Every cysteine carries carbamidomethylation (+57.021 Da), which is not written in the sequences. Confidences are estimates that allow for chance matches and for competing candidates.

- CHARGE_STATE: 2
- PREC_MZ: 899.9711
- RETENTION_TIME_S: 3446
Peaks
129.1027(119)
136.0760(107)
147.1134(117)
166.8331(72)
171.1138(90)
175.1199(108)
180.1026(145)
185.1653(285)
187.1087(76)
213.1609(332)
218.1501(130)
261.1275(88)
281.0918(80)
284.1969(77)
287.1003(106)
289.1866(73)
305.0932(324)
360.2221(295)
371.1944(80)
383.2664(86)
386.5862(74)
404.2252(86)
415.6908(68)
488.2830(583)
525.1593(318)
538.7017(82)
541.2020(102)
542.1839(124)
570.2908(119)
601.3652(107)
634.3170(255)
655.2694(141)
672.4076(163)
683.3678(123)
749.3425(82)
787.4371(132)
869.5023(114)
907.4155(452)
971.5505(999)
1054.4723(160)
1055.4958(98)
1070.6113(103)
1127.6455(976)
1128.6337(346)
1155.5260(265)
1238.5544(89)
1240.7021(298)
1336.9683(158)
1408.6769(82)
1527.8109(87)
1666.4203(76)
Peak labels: y1 +K 147.1134; y2 +A 218.1501; y3 +A 289.1866; y4 +A 360.2221; y6 +GA 488.2830; y7 +I 601.3652; y8 +A 672.4076; y9 +D 787.4371; y11 +AI 971.5505; y12 +V 1070.6113; y13 +G 1127.6455; y14 +L 1240.7021; y1-H2O 129.1027; b6-H2O 541.2020; b6-NH3 542.1839; b7-NH3 655.2694; int. LG 171.1138; int. VAI 284.1969; int. DGN 287.1003; int. AIDA 371.1944
Best hit: NGTDGNLGVAIDAIGAAAAK
Conf.: almost certain, 99%
Modifications: none
Formula: C75H127N23O28
Monoisotopic mass: 1797.9221 Da
Error: +3.1 ppm
Cleavages seen: 12 of 19
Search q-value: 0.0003
Protein: Phospho-2-dehydro-3-deoxyheptonate aldolase (SMACR_03269, A0A8S9A1B4)
Protein positions: 193-212
Taxon: Sordaria macrospora
Neutral mass: 1797.928 Da
Residues the ladder does not order: N1-N6, A10-I11, G15-A16

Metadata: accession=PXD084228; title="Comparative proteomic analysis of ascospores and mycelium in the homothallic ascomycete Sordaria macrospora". The origin of the sample is Sordaria macrospora. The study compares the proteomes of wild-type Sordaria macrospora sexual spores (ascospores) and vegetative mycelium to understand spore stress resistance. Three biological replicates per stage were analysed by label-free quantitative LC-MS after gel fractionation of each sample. Recorded for this sample: genotype: wild type; medium: SWG medium. Digestion was done with trypsin. Setup: Q Exactive HF, HCD.